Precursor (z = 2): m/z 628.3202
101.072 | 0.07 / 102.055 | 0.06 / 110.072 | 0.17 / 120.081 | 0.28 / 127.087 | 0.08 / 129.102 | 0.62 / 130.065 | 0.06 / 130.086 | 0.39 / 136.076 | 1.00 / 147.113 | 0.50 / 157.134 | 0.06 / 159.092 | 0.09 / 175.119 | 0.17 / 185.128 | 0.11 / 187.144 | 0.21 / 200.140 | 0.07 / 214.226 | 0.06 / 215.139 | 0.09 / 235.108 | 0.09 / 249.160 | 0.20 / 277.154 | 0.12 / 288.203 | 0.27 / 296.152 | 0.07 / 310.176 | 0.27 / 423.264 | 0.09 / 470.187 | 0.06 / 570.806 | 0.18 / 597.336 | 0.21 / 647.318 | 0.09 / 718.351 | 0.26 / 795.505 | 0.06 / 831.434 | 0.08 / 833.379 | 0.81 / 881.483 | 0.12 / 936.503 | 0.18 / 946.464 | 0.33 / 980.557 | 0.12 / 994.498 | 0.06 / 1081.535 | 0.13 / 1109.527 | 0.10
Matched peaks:
ion	m/z
immonium Y	136.076
b7	833.379
y1-H2O	129.102
y1	147.113
y1-NH3	130.086
b8	946.464
immonium F	120.081
y2	310.176
b6	718.351
LY-CO internal	249.160
y9++	570.806
a9	1081.535
LY internal	277.154
b9	1109.527
b5	647.318
y3	423.264
a2	235.108
Rank 1: DFRLDADLYK [secure, 99%]
Chemical formula: C57H86N14O18
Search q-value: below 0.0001
Precursor neutral mass: 1254.626 Da
Order not shown by the fragments: F2-D5

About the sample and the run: Origin (species): Dreissena polymorpha. The proteins had been digested by trypsin. Instrument used: Q Exactive.